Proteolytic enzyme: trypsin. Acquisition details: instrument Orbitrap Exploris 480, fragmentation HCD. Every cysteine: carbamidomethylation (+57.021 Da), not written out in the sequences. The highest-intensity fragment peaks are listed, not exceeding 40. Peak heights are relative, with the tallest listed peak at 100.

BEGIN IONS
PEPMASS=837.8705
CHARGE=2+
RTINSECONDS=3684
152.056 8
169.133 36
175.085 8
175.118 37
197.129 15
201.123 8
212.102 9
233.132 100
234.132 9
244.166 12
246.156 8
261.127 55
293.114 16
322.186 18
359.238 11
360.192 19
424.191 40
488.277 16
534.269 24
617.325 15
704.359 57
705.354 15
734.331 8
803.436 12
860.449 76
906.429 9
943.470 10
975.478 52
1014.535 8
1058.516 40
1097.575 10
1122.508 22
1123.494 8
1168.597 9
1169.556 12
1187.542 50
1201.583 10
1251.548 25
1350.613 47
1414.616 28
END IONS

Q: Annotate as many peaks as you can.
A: 175.118: y1 | 197.129: b2-CH4SO | 233.132: a2 | 246.156: y2 | 261.127: b2 | 293.114: internal-YE | 359.238: y3 | 360.192: b3-CH4SO | 424.191: b3 | 488.277: y4 | 617.325: y5 | 704.359: y6 | 803.436: y7 | 860.449: y8 | 975.478: y9 | 1058.516: y10-CH4SO | 1122.508: y10 | 1251.548: y11 | 1350.613: y12-CH4SO | 1414.616: y12

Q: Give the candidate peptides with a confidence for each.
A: M[Oxidation]LYEM[Oxidation]DGVSEELAR
Probability: 0.99

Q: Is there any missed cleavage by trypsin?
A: No missed sites.